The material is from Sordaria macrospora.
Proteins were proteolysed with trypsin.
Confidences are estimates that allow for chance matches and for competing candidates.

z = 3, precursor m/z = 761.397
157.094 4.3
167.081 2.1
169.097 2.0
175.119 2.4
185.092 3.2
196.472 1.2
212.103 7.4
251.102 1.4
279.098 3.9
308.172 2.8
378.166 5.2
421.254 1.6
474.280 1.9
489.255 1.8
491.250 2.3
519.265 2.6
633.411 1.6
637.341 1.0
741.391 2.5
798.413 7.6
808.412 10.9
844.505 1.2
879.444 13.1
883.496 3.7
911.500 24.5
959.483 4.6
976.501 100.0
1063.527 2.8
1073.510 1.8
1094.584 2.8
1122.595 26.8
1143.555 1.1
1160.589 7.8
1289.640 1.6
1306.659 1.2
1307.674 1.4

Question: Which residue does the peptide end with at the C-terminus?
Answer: Arginine (R)

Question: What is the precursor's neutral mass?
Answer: From (m/z − 1.00728) × 3 we get 2281.169 Da.

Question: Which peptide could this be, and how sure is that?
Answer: YDVIIHGLPNPSPAGNYWIR (99%)

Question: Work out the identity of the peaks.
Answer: y8 = 976.501 | b10 = 1122.595 | b8 = 911.500 | y7 = 879.444 | y6 = 808.412 | y10 = 1160.589 | b7 = 798.413 | int PN = 212.103 | b3 = 378.166 | y8-NH3 = 959.483 | b2 = 279.098 | int PS = 185.092 | y9 = 1063.527 | int IHG = 308.172 | b6 = 741.391 | y1 = 175.119 | b4 = 491.250 | int PS-H2O = 167.081 | int PA = 169.097 | y3 = 474.280 | b12-NH3 = 1289.640 | int IIHG = 421.254 | a2 = 251.102 | y10-NH3 = 1143.555 | y4 = 637.341